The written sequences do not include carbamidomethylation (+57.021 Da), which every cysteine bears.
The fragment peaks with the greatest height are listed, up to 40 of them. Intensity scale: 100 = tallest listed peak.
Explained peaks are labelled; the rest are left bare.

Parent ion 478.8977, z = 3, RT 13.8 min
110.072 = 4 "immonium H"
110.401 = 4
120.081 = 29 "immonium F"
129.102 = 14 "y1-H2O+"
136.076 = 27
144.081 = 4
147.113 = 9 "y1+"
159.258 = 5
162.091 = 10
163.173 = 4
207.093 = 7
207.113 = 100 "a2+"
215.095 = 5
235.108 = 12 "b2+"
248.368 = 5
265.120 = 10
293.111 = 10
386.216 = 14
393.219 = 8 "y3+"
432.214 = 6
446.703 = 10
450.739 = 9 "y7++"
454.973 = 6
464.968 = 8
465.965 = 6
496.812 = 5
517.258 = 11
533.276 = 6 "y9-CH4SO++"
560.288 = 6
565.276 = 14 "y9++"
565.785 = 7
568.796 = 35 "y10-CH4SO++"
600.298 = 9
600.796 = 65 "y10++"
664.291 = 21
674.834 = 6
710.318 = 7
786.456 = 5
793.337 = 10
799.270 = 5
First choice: SFANDDRHVM(ox)VK - strong, 90%
PTMs: oxidation on M10
Molecular formula: C60H95N19O20S
Backbone bonds with an ion: 5 of 11
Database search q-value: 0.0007
Protein's organism: Homo sapiens
Residues the ladder does not order: S1-F2, N4-D5, D6-V9, M10-V11

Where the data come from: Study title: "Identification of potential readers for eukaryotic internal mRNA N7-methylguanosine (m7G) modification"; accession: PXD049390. Taxon: Homo sapiens. Experimental condition: strain: HepG2; material: cell lysate; extract: biotinylated RNA probe streptavidin pull-down; fraction: gel band 04. The protease here was trypsin. Tandem mass spectra were obtained on Orbitrap Fusion Lumos.